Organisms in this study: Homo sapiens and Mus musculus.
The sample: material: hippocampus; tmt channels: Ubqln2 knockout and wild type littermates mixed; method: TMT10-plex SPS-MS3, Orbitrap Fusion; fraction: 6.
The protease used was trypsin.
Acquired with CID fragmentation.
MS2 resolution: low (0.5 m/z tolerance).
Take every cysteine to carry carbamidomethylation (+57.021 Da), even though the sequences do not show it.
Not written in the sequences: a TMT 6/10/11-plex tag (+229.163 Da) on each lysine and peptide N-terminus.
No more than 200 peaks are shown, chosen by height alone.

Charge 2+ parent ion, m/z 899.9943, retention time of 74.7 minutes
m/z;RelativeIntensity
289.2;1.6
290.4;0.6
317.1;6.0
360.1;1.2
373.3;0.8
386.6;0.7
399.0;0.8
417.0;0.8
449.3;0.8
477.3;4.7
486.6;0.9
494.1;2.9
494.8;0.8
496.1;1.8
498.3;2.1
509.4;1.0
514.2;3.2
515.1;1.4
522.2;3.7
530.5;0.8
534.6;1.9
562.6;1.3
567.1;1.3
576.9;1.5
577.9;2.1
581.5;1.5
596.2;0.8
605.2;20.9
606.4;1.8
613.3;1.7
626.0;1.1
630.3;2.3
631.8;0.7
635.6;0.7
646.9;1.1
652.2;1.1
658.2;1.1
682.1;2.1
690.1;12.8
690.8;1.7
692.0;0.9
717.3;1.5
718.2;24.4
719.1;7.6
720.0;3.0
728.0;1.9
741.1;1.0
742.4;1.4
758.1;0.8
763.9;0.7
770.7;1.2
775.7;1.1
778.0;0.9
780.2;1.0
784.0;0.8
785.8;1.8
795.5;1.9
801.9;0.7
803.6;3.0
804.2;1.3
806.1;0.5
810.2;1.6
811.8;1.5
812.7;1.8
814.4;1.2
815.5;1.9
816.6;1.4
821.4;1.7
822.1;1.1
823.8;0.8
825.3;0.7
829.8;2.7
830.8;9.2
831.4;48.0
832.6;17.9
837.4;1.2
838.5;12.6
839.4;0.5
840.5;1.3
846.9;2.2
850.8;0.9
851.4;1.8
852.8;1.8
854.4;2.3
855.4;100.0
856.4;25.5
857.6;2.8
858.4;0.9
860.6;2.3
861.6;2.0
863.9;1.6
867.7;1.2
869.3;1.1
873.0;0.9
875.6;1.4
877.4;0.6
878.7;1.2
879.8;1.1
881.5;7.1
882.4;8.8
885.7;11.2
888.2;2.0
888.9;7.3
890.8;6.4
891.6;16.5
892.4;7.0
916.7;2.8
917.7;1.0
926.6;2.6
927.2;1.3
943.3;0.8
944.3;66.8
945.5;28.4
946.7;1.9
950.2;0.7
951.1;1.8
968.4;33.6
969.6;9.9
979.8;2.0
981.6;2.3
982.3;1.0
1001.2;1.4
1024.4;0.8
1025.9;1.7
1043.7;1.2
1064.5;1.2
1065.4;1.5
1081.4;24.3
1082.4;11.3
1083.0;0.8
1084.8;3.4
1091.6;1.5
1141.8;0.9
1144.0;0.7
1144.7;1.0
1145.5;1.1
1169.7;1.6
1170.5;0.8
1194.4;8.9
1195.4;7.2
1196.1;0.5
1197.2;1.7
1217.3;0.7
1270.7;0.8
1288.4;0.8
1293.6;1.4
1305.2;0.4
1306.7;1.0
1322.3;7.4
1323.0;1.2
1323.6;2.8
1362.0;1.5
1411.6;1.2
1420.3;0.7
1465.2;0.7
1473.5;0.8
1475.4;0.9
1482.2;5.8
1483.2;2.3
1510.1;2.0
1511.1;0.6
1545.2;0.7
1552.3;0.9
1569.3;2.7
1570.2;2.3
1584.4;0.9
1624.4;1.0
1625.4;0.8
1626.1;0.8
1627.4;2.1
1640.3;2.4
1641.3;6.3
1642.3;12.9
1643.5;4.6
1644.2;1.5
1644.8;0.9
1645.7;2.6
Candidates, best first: {"SCQIIIPQNQVNR": "firm, 99%"}
Modifications: only the fixed ones | Chemical formula: C73[13C]4H132N23[15N]O23S | Precursor error: +1.0 ppm | Intensity explained: 60% | Bond coverage: 7 of 12 | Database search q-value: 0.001 | Neutral mass: 1797.974 Da | Specificity: one end was not made by the enzyme
Ion assignments: 630.3 [y5], 855.4 [y7], 968.4 [y8], 1081.4 [y9], 1194.4 [y10], 317.1 [b1], 477.3 [b2], 605.2 [b3], 718.2 [b4], 831.4 [b5], 944.3 [b6], 926.6 [b6-H2O], 690.1 [a4], 890.8 [prec-H2O^2], 606.4 [b3 M+1], 719.1 [b4 M+1], 832.6 [b5 M+1], 856.4 [y7 M+1], 945.5 [b6 M+1], 969.6 [y8 M+1], 1082.4 [y9 M+1], 1195.4 [y10 M+1]